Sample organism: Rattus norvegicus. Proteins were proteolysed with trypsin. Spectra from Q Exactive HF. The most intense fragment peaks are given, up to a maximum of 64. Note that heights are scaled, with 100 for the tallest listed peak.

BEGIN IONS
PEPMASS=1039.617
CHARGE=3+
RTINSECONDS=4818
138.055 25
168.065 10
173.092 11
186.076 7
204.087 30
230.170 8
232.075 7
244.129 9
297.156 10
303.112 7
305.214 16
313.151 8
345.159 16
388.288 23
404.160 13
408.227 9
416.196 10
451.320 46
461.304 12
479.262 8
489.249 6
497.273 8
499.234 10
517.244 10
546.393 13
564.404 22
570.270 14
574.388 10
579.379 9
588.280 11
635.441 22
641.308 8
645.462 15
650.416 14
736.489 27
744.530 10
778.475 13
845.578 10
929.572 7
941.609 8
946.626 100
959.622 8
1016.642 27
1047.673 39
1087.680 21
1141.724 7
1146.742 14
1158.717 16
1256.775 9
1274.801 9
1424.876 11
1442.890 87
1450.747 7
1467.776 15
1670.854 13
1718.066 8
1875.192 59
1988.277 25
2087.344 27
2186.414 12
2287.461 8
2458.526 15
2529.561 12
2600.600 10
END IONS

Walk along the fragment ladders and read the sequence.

Precursor at m/z 1039.617 and 3+, hence neutral mass 3115.829 Da.

Start at 19.018 (water plus a proton) and follow the y series from the C-terminus:
y1 451.320: +432.302 = K(+304.21)
y2 564.404: +113.084 = L/I
y3 635.441: +71.037 = A
y4 736.489: +101.048 = T
y6 946.626: +210.137 = tentatively L/I + P, order unknown
y7 1047.673: +101.047 = T
y8 1146.742: +99.069 = V
y9 1274.801: +128.059 = Q
y11 1442.890: +168.089 = tentatively A + P, order unknown
y12 1875.192: +432.302 = K(+304.21)
y13 1988.277: +113.085 = L/I
y14 2087.344: +99.067 = V
y15 2186.414: +99.070 = V
y16 2287.461: +101.047 = T
y18 2458.526: +171.065 = tentatively G + N, order unknown
y19 2529.561: +71.035 = A
y20 2600.600: +71.039 = A
Remainder from the last y ion to MH+: 516.24 = an unresolved gap

From the N-terminus, the b series, with one proton (1.007) as its origin:
b2 173.092: +172.085 = tentatively A + T, order unknown
b3 244.129: +71.037 = A
b4 404.160: +160.031 = C(+57.02)
b5 517.244: +113.084 = L/I
b6 588.280: +71.036 = A

Partial sequence: <172.085>AC(cam)LAA<171.065>TVVLK(tmtpro)<168.089>QVT<210.137>TALK(tmtpro). Leu and Ile weigh the same, so both are written L.

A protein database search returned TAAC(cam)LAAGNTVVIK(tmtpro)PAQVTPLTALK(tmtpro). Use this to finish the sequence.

172.085: TA, 172.085 by calculation
171.065: GN, 171.064 by calculation
168.089: PA, 168.090 by calculation
210.137: PL, 210.137 by calculation
Calculated mass 3115.829 Da; observed 3115.829 Da.

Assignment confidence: very strong, 99%
Fragment matches: b2 (173.092), internal AC(cam) (232.075), b3 (244.129), internal PAQ (297.156), internal AAC(cam) (303.112), whole tag (305.214), internal AC(cam)L (345.159), b4 (404.160), internal AAC(cam)L (416.196), y1 (451.320), a5 (489.249), internal PAQVT (497.273), b5-H2O (499.234), b5 (517.244), y2-H2O (546.393), y2 (564.404), b6-H2O (570.270), b6 (588.280), y3 (635.441), b7-H2O (641.308), internal VIK(tmtpro) (645.462), y4 (736.489), internal VVIK(tmtpro) (744.530), y6 (946.626), y7 (1047.673), y8 (1146.742), y9 (1274.801), y11-H2O (1424.876), y11 (1442.890), y12 (1875.192), y13 (1988.277), y14 (2087.344), y15 (2186.414), y16 (2287.461), y18 (2458.526), y19 (2529.561), y20 (2600.600)